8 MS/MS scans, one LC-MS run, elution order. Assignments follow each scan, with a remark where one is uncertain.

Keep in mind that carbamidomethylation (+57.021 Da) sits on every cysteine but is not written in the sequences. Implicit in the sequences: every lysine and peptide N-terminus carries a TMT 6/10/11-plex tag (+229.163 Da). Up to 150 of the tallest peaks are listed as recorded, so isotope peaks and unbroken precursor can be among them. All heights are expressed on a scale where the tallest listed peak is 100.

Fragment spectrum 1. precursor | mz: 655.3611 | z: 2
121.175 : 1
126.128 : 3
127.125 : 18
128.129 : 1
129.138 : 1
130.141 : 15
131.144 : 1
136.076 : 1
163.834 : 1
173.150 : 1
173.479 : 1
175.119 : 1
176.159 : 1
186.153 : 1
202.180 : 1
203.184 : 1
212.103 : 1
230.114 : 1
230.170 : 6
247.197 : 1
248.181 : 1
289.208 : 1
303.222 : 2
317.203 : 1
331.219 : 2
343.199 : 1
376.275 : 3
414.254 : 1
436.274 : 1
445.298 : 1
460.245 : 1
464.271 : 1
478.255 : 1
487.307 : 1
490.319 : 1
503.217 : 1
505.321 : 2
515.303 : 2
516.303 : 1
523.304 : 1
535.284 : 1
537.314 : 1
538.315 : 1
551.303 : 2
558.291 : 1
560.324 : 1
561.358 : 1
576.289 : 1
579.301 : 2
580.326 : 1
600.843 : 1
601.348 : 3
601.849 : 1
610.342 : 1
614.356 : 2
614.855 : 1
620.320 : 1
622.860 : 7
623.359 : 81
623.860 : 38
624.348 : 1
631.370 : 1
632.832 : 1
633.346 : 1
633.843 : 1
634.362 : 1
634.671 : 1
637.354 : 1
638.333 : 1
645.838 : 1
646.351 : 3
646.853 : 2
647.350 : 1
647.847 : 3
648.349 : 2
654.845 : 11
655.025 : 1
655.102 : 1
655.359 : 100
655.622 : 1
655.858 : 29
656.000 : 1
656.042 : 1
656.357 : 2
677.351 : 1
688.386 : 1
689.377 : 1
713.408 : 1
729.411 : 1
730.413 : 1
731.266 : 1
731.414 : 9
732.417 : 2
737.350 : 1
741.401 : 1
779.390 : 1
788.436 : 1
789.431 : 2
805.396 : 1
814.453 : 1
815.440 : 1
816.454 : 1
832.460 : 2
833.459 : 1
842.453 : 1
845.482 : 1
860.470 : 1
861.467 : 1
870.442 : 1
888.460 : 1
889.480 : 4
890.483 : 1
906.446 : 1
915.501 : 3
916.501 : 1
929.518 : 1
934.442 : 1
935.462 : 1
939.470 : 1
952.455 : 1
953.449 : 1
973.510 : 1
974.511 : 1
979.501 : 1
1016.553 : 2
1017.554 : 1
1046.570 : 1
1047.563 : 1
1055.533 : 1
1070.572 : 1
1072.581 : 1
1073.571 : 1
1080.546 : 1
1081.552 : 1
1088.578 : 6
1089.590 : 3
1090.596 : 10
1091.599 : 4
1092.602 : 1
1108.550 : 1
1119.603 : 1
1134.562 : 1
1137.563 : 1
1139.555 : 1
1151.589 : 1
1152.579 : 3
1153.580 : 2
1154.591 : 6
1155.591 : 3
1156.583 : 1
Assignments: y1 376.275, y2 505.321, y3 634.362, y4 731.414, y5 832.460, y6 979.501, b1 331.219, b2 478.255, b3 579.301, b5 805.396, b6 934.442, y2-H2O 487.307, y4-H2O 713.408, y5-H2O 814.453, y5-NH3 815.440, y6-CH4SO 915.501, b2-CH4SO 414.254, b2-H2O 460.245, b3-CH4SO 515.303, b5-CH4SO 741.401, b6-CH4SO 870.442, a1 303.222, a3 551.303, a6 906.446, precursor-CH4SO^2 623.359, precursor-H2O^2 646.351, precursor^2 655.359, tag ion 230.170, tag reporter 126.128, tag reporter 127.125, tag reporter 128.129, tag reporter 129.138, tag reporter 130.141, tag reporter 131.144, b3-CH4SO M+1 516.303, precursor-CH4SO^2 M+1 623.860, precursor-H2O^2 M+1 646.853, precursor-H2O^2 M+2 647.350, precursor^2 M+1 655.858, precursor^2 M+2 656.357, y4 M+1 732.417, y5 M+1 833.459, y6-CH4SO M+1 916.501
Leading candidate: TM[Oxidation]TPEEK (0.98)
Modifications: oxidation on M2
Intensity explained: 73%
Protein: 1,3-beta-glucan synthase (CHLRE_13g574900v5, A0A2K3CZX6)
Residues: 1166-1172

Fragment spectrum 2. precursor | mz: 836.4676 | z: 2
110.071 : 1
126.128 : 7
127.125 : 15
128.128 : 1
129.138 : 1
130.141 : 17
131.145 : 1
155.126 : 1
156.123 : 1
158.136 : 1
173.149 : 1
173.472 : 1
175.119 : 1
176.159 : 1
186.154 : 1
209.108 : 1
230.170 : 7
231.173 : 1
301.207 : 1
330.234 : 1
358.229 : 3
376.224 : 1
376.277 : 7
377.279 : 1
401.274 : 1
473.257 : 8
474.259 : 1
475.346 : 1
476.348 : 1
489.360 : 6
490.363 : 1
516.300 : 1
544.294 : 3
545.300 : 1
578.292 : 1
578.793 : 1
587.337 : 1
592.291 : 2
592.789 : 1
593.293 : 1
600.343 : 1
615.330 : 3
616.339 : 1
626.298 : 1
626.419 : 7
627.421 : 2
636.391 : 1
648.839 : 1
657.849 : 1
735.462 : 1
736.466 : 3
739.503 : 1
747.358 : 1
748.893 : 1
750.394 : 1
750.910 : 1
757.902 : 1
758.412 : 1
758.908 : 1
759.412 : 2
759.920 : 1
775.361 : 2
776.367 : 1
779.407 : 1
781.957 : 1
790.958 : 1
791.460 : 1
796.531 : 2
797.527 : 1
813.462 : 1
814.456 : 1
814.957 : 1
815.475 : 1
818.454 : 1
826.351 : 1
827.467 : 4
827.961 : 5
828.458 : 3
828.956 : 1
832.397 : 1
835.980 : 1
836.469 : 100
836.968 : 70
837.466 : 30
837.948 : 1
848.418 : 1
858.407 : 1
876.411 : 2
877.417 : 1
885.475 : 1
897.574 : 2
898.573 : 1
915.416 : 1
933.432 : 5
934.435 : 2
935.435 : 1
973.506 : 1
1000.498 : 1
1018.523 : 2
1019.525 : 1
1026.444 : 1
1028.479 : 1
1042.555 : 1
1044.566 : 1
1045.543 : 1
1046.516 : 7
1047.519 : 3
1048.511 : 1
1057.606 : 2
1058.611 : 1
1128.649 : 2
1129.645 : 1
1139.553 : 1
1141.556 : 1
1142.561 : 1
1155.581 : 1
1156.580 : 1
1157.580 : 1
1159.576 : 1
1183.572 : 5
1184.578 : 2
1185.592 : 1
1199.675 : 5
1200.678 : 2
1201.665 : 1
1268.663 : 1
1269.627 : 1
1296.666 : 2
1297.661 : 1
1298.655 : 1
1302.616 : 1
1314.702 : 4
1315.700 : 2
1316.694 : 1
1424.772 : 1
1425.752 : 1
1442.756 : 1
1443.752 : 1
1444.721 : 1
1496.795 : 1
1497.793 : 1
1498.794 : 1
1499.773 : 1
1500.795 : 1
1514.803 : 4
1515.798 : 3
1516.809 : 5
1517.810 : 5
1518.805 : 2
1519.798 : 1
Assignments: y1 376.277, y2 489.360, y3 626.419, y4 739.503, y5 796.531, y6 897.574, y7 1057.606, y8 1128.649, y9 1199.675, y9^2 600.343, y10 1314.702, b1 358.229, b2 473.257, b3 544.294, b4 615.330, b5 775.361, b6 876.411, b7 933.432, b8 1046.516, b9 1183.572, b9^2 592.291, b10 1296.666, b10^2 648.839, b6-H2O 858.407, b7-H2O 915.416, a1 330.234, a3 516.300, a4 587.337, a6 848.418, a8 1018.523, a9 1155.581, a10 1268.663, precursor-H2O^2 827.467, precursor-NH3^2 827.961, precursor^2 836.469, immonium H 110.071, tag ion 230.170, tag reporter 126.128, tag reporter 127.125, tag reporter 128.128, tag reporter 129.138, tag reporter 130.141, tag reporter 131.145, tag ion M+1 231.173, y1 M+1 377.279, b2 M+1 474.259, y2 M+1 490.363, b3 M+1 545.300, b9^2 M+1 592.789, b9^2 M+2 593.293, b4 M+1 616.339, y3 M+1 627.421, b5 M+1 776.367, precursor-NH3^2 M+1 828.458, precursor-NH3^2 M+2 828.956, precursor^2 M+1 836.968, precursor^2 M+2 837.466, b6 M+1 877.417, y6 M+1 898.573, b7 M+1 934.435, b7 M+2 935.435, a8 M+1 1019.525, b8 M+1 1047.519, y7 M+1 1058.611, y8 M+1 1129.645, a9 M+1 1156.580, a9 M+2 1157.580, b9 M+1 1184.578, y9 M+1 1200.678, b10 M+1 1297.661, b10 M+2 1298.655, y10 M+1 1315.700, y10 M+2 1316.694
Leading candidate: QDAACTGIHLK (0.99)
Modifications: only the fixed ones
Intensity explained: 86%
Protein: Peptidase M11 gametolysin domain-containing protein (CHLRE_09g396772v5, A0A2K3DEM9)
Residues: 46-56

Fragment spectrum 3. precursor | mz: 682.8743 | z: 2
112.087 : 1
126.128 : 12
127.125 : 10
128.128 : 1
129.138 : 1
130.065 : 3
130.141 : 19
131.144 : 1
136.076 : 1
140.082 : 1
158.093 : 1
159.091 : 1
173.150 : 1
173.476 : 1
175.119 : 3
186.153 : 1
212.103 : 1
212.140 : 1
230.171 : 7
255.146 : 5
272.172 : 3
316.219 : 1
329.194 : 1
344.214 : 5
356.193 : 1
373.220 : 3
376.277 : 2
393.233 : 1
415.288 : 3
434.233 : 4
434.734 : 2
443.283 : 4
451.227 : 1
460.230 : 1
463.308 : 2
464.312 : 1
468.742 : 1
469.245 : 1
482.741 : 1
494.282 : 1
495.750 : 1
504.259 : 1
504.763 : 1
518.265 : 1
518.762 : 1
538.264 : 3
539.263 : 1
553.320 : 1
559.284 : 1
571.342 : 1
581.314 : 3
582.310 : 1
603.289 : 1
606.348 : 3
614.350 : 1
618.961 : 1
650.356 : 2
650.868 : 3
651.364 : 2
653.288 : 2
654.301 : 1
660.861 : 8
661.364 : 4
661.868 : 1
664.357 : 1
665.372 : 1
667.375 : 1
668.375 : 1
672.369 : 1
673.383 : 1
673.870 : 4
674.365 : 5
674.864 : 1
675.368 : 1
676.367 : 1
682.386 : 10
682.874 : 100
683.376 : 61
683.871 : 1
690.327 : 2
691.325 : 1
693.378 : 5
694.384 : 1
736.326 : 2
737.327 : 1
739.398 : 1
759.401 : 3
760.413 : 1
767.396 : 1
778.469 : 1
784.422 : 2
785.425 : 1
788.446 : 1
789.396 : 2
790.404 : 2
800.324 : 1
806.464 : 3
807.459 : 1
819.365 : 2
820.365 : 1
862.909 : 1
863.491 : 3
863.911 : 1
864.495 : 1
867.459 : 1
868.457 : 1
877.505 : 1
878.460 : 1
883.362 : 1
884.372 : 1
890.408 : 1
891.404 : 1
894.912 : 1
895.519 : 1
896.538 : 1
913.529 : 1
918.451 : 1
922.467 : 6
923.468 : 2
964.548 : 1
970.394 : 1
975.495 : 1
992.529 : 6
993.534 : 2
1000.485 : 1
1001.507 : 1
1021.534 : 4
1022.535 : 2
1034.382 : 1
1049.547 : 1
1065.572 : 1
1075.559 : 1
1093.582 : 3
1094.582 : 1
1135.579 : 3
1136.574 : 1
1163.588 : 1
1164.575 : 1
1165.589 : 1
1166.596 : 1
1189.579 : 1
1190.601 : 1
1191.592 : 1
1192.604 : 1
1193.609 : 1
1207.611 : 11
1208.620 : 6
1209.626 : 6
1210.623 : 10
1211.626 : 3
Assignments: y1 175.119, y2 272.172, y3 373.220, y5 559.284, y6 672.369, y7 759.401, y8 922.467, y9 1021.534, b1 344.214, b2 443.283, b3 606.348, b4 693.378, b5 806.464, b6 863.491, b7 992.529, b8 1093.582, y1-NH3 158.093, y2-NH3 255.146, y3-NH3 356.193, b5-H2O 788.446, b7-NH3 975.495, b8-H2O 1075.559, a1 316.219, a2 415.288, a5 778.469, precursor-H2O^2 673.870, precursor-NH3^2 674.365, precursor^2 682.874, immonium R-NH3 112.087, immonium Y 136.076, tag ion 230.171, tag reporter 126.128, tag reporter 127.125, tag reporter 128.128, tag reporter 129.138, tag reporter 130.141, tag reporter 131.144, precursor-NH3^2 M+1 674.864, precursor-NH3^2 M+2 675.368, precursor^2 M+1 683.376, b4 M+1 694.384, b6 M+1 864.495, y8 M+1 923.468, b7 M+1 993.534, y9 M+1 1022.535, b8 M+1 1094.582
Leading candidate: NVYSIGETPR (0.99)
Modifications: only the fixed ones
Intensity explained: 64%
Protein: EGF-like domain-containing protein (CHLRE_08g379800v5, A0A2K3DHY6)
Residues: 1193-1202

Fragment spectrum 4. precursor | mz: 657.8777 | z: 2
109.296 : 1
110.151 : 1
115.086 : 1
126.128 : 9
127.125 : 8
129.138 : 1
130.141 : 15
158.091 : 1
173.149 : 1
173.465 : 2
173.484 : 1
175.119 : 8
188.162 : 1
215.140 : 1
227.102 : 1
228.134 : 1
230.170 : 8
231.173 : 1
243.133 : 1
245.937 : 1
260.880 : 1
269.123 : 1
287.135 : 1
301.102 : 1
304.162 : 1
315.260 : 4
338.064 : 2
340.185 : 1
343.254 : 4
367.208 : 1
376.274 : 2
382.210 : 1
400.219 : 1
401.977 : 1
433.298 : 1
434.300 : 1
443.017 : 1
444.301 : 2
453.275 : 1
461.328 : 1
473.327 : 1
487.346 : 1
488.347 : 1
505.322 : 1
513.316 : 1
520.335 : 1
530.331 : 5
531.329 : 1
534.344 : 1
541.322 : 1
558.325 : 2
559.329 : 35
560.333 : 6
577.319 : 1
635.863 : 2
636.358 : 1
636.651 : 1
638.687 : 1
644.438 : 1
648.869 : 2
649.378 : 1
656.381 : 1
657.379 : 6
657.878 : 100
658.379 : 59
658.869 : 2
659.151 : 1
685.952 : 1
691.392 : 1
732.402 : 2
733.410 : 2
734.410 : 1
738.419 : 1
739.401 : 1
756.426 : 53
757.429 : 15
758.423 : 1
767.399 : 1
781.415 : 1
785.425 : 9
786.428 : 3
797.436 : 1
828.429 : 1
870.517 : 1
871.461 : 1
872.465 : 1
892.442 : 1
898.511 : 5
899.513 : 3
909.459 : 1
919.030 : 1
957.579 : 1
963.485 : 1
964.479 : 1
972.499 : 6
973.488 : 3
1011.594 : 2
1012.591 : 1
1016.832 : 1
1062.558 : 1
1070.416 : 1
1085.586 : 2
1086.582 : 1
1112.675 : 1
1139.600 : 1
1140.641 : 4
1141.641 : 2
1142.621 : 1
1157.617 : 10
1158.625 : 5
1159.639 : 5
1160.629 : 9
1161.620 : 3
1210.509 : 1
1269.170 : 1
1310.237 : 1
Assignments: y1 175.119, y2 304.162, y4 530.331, y6 756.426, y7 871.461, y8 972.499, b1 343.254, b2 444.301, b3 559.329, b5 785.425, b6 898.511, b7 1011.594, b8 1140.641, y1-NH3 158.091, y2-NH3 287.135, y3-NH3 400.219, y6-H2O 738.419, y6-NH3 739.401, b3-H2O 541.322, a1 315.260, a5 757.429, a6 870.517, precursor-H2O^2 648.869, precursor^2 657.878, internal EI-CO 215.140, internal PE 227.102, internal EI 243.133, internal PEI 340.185, tag ion 230.170, tag reporter 126.128, tag reporter 127.125, tag reporter 129.138, tag reporter 130.141, tag ion M+1 231.173, y4 M+1 531.329, b3 M+1 560.333, precursor^2 M+1 658.379, b5 M+1 786.428, y7 M+1 872.465, b6 M+1 899.513, b7 M+1 1012.591, b8 M+1 1141.641
Leading candidate: ITDPEILER (0.99)
Modifications: only the fixed ones
Intensity explained: 80%
Protein: 5-oxoprolinase (CHLRE_07g325748v5, A0A2K3DJF9)
Residues: 1277-1285

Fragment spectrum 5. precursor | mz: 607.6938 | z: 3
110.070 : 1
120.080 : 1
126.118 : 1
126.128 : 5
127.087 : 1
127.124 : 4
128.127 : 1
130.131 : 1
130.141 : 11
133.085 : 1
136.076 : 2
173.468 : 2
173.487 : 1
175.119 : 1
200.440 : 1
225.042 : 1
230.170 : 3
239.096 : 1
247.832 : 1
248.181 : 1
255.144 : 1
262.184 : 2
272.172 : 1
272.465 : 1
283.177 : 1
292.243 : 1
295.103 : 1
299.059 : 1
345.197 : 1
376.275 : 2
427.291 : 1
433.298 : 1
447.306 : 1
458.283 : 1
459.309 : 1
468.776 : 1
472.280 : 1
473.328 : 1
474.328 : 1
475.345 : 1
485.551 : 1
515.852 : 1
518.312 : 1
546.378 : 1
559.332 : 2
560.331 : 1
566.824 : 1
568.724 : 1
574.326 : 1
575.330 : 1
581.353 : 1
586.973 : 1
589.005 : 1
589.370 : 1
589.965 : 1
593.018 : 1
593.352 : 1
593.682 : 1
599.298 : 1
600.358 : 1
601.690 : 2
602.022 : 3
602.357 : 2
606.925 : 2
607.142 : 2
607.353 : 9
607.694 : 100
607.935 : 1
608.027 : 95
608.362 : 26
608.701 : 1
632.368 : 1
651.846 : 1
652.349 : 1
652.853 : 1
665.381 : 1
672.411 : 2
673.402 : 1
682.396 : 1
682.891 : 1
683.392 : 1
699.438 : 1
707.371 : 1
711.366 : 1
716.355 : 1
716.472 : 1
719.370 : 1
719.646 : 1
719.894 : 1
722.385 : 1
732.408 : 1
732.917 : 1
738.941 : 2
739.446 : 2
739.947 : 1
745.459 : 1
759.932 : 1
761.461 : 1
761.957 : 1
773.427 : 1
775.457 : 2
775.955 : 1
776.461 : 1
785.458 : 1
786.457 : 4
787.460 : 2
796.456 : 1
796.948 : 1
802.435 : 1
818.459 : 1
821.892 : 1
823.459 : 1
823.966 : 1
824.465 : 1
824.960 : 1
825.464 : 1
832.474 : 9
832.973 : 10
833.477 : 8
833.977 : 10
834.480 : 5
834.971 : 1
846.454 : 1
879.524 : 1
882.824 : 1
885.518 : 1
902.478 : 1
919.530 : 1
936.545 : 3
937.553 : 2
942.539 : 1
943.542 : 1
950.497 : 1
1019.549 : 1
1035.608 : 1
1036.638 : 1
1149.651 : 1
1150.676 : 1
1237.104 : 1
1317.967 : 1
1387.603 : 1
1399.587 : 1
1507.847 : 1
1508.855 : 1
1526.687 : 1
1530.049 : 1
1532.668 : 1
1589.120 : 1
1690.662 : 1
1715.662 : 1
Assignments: y1 175.119, y2 272.172, y4 716.472, y5 879.524, y6 936.545, y6^2 468.776, y7 1035.608, y7^2 518.312, y8 1149.651, y8^2 575.330, y10^2 682.396, y11^2 738.941, b1 345.197, b2 458.283, b3 559.332, b4 672.411, b5 786.457, b6 885.518, b7 942.539, b10^2 775.457, b11^2 823.966, y2-NH3 255.144, y4-NH3 699.438, y6-NH3 919.530, y8-NH3^2 566.824, y10-H2O^2 673.402, precursor-H2O^3 601.690, precursor-NH3^3 602.022, precursor^3 607.694, internal YSK 608.362, internal GYSK 665.381, immonium Y 136.076, tag ion 230.170, tag reporter 126.118, tag reporter 126.128, tag reporter 127.124, tag reporter 128.127, tag reporter 130.131, tag reporter 130.141, b3 M+1 560.331, precursor-NH3^3 M+1 602.357, precursor^3 M+1 608.027, y11^2 M+1 739.446, y11^2 M+2 739.947, b10^2 M+1 775.955, b10^2 M+2 776.461, b5 M+1 787.460, b11^2 M+1 824.465, b11^2 M+2 824.960, b11^2 M+3 825.464, y6 M+1 937.553, b7 M+1 943.542
Leading candidate: DLTLNVGYSKPR (0.99)
Modifications: only the fixed ones
Intensity explained: 73%
Protein: Large ribosomal subunit protein uL6 alpha-beta domain-containing protein (CHLRE_09g415950v5, A8J503)
Residues: 127-138

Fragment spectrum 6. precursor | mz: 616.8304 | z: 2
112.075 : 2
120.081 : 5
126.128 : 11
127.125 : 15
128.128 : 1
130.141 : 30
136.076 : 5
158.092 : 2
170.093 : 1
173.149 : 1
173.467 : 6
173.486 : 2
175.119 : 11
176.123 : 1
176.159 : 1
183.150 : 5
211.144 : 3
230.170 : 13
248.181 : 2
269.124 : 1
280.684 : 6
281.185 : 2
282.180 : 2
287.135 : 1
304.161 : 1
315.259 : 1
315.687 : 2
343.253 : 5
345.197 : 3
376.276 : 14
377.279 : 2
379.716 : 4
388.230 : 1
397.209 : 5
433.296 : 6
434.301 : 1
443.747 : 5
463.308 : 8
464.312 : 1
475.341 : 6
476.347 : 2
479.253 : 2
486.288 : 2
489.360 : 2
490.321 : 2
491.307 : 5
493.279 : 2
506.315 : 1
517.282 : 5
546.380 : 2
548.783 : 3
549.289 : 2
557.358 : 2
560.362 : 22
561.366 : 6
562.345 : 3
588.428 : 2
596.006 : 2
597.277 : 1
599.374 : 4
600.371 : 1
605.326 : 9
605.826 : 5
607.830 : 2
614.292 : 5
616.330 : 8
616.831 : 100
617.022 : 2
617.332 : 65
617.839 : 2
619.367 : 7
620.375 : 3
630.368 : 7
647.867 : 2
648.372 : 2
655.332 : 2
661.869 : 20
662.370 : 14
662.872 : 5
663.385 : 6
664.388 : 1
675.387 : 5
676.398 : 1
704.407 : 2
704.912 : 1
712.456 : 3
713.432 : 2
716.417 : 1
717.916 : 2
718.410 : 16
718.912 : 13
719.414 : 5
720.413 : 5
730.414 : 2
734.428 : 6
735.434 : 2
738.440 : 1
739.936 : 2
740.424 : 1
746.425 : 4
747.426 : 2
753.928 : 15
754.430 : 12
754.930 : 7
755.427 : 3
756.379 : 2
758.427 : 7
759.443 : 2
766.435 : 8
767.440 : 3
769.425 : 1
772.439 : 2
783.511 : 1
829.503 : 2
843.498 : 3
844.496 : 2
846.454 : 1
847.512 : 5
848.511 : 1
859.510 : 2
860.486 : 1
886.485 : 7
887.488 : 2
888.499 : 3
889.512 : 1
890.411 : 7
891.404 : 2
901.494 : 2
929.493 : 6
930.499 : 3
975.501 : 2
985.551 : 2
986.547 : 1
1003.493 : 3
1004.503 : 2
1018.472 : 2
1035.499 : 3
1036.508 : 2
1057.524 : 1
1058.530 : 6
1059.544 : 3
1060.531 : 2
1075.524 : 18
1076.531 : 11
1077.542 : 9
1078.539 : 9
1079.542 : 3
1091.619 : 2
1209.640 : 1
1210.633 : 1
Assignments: y1 175.119, y2 304.161, y4 614.292, y6 890.411, b1 343.253, b2 490.321, b3 619.367, b4 766.435, b5 929.493, b6 1058.530, y1-NH3 158.092, y2-NH3 287.135, a1 315.259, a4 738.440, precursor-H2O^2 607.830, precursor^2 616.831, immonium F 120.081, immonium Y 136.076, tag ion 230.170, tag reporter 126.128, tag reporter 127.125, tag reporter 128.128, tag reporter 130.141, y1 M+1 176.123, precursor^2 M+1 617.332, precursor^2 M+2 617.839, b3 M+1 620.375, b4 M+1 767.440, b5 M+1 930.499
Leading candidate: LFEFYER (0.95)
Modifications: only the fixed ones
Intensity explained: 40%
Protein: NADH dehydrogenase subunit 7 (CHLRE_09g405850v5, Q6V9A8)
Residues: 214-220

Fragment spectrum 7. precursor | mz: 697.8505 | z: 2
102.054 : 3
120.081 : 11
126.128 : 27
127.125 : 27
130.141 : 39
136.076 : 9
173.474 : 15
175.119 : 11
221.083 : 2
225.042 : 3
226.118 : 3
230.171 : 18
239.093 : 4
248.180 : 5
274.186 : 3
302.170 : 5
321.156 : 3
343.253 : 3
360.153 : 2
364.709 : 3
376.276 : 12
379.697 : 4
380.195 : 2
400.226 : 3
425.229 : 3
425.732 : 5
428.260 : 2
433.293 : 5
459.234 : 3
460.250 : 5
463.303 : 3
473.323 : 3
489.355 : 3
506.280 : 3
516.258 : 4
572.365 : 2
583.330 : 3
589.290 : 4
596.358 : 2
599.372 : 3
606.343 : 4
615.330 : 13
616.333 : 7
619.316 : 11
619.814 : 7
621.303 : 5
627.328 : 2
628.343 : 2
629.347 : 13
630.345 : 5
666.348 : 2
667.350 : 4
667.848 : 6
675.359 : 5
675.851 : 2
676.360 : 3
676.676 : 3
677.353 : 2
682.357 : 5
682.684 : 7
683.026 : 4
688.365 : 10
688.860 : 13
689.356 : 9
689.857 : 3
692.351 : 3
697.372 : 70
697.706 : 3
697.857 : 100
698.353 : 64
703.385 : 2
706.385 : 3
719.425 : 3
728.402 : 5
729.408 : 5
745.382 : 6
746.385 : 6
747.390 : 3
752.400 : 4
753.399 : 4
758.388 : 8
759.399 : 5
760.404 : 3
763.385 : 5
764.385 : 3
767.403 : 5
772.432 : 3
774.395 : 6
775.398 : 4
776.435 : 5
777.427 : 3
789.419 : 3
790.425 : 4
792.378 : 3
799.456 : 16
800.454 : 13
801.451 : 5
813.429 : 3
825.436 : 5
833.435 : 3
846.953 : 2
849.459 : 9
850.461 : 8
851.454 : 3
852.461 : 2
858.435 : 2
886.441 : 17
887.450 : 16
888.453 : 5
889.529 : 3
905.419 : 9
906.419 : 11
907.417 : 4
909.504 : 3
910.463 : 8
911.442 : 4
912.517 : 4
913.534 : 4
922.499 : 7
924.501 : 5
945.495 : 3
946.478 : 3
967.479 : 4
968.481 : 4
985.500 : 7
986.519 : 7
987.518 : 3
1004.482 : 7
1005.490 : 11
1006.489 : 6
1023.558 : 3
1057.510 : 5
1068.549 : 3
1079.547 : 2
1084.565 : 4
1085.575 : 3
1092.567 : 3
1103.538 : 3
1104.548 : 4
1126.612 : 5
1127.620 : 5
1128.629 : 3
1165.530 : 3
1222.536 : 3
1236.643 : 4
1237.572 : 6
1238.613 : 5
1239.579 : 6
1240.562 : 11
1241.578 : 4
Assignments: y1 175.119, y6 774.395, b2 506.280, b3 621.303, b4 692.351, b5 763.385, b6 910.463, b7 1057.510, y2-NH3 321.156, b5-H2O 745.382, immonium E 102.054, immonium F 120.081, immonium Y 136.076, tag ion 230.171, tag reporter 126.128, tag reporter 127.125, tag reporter 130.141, b5-H2O M+1 746.385, b5-H2O M+2 747.390, b5 M+1 764.385, y6 M+1 775.398
Leading candidate: FEDAAFFYR (0.90)
Modifications: only the fixed ones
Intensity explained: 19%
Protein: glycine--tRNA ligase (CHLRE_10g433000v5, A0A2K3D9Z9)
Residues: 733-741

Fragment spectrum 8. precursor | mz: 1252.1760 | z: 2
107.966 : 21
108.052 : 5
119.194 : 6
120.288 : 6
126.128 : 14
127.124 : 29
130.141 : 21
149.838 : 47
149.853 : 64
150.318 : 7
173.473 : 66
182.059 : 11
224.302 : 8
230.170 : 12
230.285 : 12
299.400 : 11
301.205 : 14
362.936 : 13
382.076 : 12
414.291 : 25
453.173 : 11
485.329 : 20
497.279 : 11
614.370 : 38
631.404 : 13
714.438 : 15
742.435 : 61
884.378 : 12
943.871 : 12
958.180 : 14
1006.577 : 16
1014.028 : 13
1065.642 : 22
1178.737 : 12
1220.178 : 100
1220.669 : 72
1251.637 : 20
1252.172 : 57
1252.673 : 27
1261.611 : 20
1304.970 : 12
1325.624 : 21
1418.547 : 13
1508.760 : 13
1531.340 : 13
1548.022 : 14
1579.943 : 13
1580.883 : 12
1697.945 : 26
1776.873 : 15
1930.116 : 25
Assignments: y12 1325.624, b1 301.205, b2 414.291, b3 485.329, b4 614.370, b5 742.435, b8 1065.642, b9 1178.737, y12-CH4SO 1261.611, b13-H2O 1580.883, a5 714.438, precursor-CH4SO^2 1220.178, precursor^2 1252.172, tag ion 230.170, tag reporter 126.128, tag reporter 127.124, tag reporter 130.141, precursor-CH4SO^2 M+1 1220.669, precursor^2 M+1 1252.673
Leading candidate: ALAEQPILLGEM[Oxidation]SYQPTAAVR (0.75) or ALAEQPILLGEMSYQP[Oxidation]TAAVR (0.05)
These differ only in where the modification sits.
Protein: Intraflagellar transport protein 22 (FAP9, A8HME3)
Residues: 24-44

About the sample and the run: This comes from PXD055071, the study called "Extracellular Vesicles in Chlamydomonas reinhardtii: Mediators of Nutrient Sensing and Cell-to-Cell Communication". The specimen is from Chlamydomonas reinhardtii. The study examines extracellular vesicles released by the green microalga Chlamydomonas reinhardtii at different growth stages and under nitrogen depletion. EV proteomes were compared across logarithmic growth, nitrogen depletion and plateau (stationary) stage cultures, each in triplicate. Cells grown in TAP or nitrogen-free TAP under continuous light at 25 °C; extracellular vesicles isolated from culture medium and proteins analysed by LC-MS/MS on an Orbitrap Fusion. Sample conditions: material: extracellular vesicles from culture medium. Digestion of the proteins employed trypsin. The mass spectrometer used was Orbitrap Fusion, with HCD as the fragmentation method.